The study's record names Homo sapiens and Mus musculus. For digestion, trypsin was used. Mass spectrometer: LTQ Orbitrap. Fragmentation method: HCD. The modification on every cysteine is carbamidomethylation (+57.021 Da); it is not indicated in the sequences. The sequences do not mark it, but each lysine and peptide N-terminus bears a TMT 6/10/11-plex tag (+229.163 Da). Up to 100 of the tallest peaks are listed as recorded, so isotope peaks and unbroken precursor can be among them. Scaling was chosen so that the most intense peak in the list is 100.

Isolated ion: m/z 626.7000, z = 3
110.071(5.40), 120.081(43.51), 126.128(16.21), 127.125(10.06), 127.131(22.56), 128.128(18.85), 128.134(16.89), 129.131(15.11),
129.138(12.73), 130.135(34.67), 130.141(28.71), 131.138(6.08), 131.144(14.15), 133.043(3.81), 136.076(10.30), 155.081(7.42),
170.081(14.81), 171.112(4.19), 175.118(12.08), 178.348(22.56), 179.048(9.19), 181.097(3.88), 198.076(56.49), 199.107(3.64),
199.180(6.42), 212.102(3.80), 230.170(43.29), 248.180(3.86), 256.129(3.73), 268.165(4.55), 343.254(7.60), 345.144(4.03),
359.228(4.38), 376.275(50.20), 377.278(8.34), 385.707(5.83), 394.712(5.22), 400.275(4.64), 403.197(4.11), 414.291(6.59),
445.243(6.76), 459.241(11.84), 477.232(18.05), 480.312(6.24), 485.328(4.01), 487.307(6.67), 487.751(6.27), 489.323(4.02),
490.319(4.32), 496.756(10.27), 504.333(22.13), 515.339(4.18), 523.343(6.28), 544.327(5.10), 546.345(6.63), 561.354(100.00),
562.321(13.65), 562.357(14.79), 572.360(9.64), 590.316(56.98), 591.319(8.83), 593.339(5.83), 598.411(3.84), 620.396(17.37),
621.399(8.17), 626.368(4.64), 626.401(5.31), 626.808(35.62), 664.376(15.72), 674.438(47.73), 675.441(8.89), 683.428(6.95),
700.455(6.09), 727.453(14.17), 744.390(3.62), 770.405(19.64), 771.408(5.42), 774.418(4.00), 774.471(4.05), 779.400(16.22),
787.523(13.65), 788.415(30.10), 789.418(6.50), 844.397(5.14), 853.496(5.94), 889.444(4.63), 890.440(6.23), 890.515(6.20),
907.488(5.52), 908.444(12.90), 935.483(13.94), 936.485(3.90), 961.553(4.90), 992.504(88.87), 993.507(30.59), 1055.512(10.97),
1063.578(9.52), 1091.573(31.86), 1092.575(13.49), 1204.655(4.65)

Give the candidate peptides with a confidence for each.
SCLPTFGVIIGQK
Probability: 0.99

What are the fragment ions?
y3+	561.35
b7+	992.50
b3+	590.32
y1+	376.28
y4+	674.44
imm. F	120.08
tag ion	230.17
reporter ion	130.14
b8+	1091.57
b7+ 13C	993.51
b5+	788.42
reporter ion	130.14
reporter ion	127.13
y2+	504.33
b5-H2O+	770.41
reporter ion	128.13
b2+	477.23
reporter ion	128.13
reporter ion	126.13
reporter ion	129.13
y3+ 13C	562.36
reporter ion	131.14
b6+	935.48
a3+	562.32
y5+	787.52
b8+ 13C	1092.58
reporter ion	129.14
reporter ion	127.13
a8+	1063.58
y4+ 13C	675.44
b3+ 13C	591.32
y1+ 13C	377.28
y2-NH3+	487.31
b5+ 13C	789.42
reporter ion	131.14
a6+	907.49
b5-H2O+ 13C	771.41
y3-NH3+	544.33
b9+	1204.66
int(IG)	171.11
int(PTFG)	403.20
b6+ 13C	936.49
int(PT-H2O)	181.10
imm. C(cam)	133.04
int(PT)	199.11

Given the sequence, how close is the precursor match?
From the calculated m/z, 626.7023, an error of -3.7 ppm follows.

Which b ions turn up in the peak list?
b2, b3, b5, b6, b7, b8 and b9.

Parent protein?
Peroxisomal multifunctional enzyme type 2 (HSD17B4, P51659, Homo sapiens), residues 372 to 384.

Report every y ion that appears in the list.
y1, y2, y3, y4 and y5.